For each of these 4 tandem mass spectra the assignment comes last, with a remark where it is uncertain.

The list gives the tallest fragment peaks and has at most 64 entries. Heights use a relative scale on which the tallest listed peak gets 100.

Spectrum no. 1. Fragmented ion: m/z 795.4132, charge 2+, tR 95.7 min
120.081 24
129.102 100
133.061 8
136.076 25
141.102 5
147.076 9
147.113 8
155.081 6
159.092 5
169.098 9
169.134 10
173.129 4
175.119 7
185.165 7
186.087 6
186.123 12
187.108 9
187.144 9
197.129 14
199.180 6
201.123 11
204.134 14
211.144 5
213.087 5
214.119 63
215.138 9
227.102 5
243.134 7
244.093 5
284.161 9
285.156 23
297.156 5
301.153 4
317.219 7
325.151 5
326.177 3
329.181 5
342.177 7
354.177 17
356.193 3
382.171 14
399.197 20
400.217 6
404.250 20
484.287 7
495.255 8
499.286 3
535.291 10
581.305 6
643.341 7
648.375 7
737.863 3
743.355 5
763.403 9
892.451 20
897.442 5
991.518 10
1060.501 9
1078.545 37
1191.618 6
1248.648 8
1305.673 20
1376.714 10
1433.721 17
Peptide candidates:
1) [Carbamidomethyl]-VGAGGLSVEDLMSLGK (0.70)
Fragment assignments:
  129.102 a1
  147.113 y1
  173.129 internal-LS-28
  186.087 internal-GAG
  186.123 a2
  187.108 y2-17
  201.123 internal-LS
  204.134 y2
  214.119 b2
  285.156 b3
  317.219 y3
  342.177 b4
  399.197 b5
  404.250 y4
  535.291 y5
  581.305 b7-18
  648.375 y6
  763.403 y7
  892.451 y8
  991.518 y9
  1078.545 y10
  1248.648 y12
  1305.673 y13
  1376.714 y14
  1433.721 y15

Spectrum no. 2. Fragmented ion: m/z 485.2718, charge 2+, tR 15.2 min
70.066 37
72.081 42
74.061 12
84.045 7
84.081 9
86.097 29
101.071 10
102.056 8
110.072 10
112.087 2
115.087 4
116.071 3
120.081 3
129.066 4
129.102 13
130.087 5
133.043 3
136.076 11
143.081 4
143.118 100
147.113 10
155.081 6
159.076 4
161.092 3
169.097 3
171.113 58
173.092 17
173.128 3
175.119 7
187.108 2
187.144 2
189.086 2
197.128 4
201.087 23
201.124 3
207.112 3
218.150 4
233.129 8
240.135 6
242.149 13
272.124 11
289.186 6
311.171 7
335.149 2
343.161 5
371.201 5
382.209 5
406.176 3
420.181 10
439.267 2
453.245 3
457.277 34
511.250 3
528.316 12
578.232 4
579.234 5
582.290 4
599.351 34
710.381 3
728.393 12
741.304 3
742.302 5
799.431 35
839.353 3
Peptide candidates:
1) AVAEAAPAAAK (0.99)
Mods: none
Elemental formula: C42H72N12O14
Calculated monoisotopic mass: 968.5291 Da
Mass error: -0.0 ppm
Matched intensity: 73%
Bond coverage: 8 of 10
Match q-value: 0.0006
Organism: Giardia intestinalis
Fragment assignments:
  70.066 Imm-P
  72.081 Imm-V
  84.045 Imm-E-18
  84.081 Imm-K-17
  102.056 Imm-E
  115.087 internal-AA-28
  129.102 y1-18
  130.087 y1-17
  143.081 internal-AA
  143.118 a2
  147.113 y1
  169.097 internal-AP
  171.113 b2
  173.092 internal-AE-28
  201.087 internal-AE
  201.124 y2-17
  218.150 y2
  240.135 internal-AAP
  242.149 b3
  272.124 internal-AEA
  289.186 y3
  311.171 internal-AAPA
  343.161 internal-AEAA
  457.277 y5
  528.316 y6
  599.351 y7
  710.381 y8-18
  728.393 y8
  799.431 y9

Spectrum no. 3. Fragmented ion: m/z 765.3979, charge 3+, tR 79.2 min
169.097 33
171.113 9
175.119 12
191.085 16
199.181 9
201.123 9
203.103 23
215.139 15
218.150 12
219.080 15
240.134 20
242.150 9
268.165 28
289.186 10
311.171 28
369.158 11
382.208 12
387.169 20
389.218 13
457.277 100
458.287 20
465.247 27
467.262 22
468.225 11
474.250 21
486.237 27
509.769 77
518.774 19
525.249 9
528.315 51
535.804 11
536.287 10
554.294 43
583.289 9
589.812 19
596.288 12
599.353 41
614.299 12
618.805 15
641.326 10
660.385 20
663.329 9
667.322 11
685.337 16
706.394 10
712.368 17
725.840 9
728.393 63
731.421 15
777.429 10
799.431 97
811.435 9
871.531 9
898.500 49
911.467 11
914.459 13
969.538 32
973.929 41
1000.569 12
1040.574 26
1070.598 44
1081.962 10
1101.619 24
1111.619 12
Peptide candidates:
1) SMPAVGAAPAAASTAAAVAEAAPAAAK (0.99)
Mods: none
Elemental formula: C98H164N28O33S
Calculated monoisotopic mass: 2293.1736 Da
Mass error: -0.8 ppm
Matched intensity: 56%
Bond coverage: 16 of 26
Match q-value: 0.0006
Organism: Giardia intestinalis
Fragment assignments:
  169.097 internal-PA
  171.113 internal-AV
  191.085 a2
  201.123 y2-17
  218.150 y2
  219.080 b2
  240.134 internal-AAP
  242.150 internal-AAV
  268.165 internal-PAV
  289.186 y3
  311.171 internal-AAPA
  369.158 b4-18
  387.169 b4
  457.277 y5
  467.262 internal-PAVGAA
  468.225 b5-18
  486.237 b5
  525.249 b6-18
  528.315 y6
  596.288 b7-18
  599.353 y7
  614.299 b7
  667.322 b8-18
  685.337 b8
  728.393 y8
  799.431 y9
  898.500 y10
  969.538 y11
  1040.574 y12
  1111.619 y13

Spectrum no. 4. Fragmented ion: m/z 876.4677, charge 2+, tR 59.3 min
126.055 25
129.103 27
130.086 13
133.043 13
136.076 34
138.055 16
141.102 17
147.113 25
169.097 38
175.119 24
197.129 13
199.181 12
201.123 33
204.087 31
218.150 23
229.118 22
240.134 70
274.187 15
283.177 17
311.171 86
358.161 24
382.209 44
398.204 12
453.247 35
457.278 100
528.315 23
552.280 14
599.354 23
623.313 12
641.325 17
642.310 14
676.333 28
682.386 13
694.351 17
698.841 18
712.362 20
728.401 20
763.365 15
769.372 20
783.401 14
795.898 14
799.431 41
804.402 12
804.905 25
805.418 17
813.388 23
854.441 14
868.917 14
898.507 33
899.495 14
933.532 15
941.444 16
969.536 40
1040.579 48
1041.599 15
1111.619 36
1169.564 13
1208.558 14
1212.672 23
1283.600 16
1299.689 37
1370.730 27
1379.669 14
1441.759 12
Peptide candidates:
1) AAPAAASTAAAVAEAAPAAAK (0.99)
Mods: none
Elemental formula: C75H126N22O26
Calculated monoisotopic mass: 1750.9214 Da
Mass error: -0.3 ppm
Matched intensity: 65%
Bond coverage: 17 of 20
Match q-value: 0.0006
Organism: Giardia intestinalis
Fragment assignments:
  129.103 y1-18
  130.086 y1-17
  141.102 internal-AP-28
  147.113 y1
  169.097 internal-AP
  201.123 y2-17
  218.150 y2
  240.134 b3
  283.177 a4
  311.171 b4
  382.209 b5
  398.204 internal-PAAAS
  453.247 b6
  457.278 y5
  528.315 y6
  599.354 y7
  623.313 b8-18
  641.325 b8
  694.351 b9-18
  712.362 b9
  728.401 y8
  783.401 b10
  799.431 y9
  805.418 y19^2
  854.441 b11
  898.507 y10
  969.536 y11
  1040.579 y12
  1111.619 y13
  1212.672 y14
  1299.689 y15
  1370.730 y16
  1441.759 y17

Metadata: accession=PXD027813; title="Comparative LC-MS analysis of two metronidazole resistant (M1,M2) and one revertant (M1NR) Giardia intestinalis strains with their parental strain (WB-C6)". The sample was obtained from Giardia lamblia ATCC 50803. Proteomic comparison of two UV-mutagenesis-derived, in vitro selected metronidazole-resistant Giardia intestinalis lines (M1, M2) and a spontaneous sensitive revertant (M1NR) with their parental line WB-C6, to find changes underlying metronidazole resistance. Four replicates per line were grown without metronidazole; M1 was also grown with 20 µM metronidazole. Trophozoites grown to 80% confluence in TYI-S-33, PBS-washed pellets lysed in octyl glucopyranoside/6 M urea, reduced, alkylated, on-filter trypsin digest; label-free 150 min C18 reversed-phase gradient on Q Exactive Plus Orbitrap. Conditions of this sample: material: trophozoite cells; medium: TYI-S-33; strain: WB-C6; genotype: parental, metronidazole sensitive. For digestion, trypsin was used. The instrument was Q Exactive Plus, and the fragmentation method was HCD.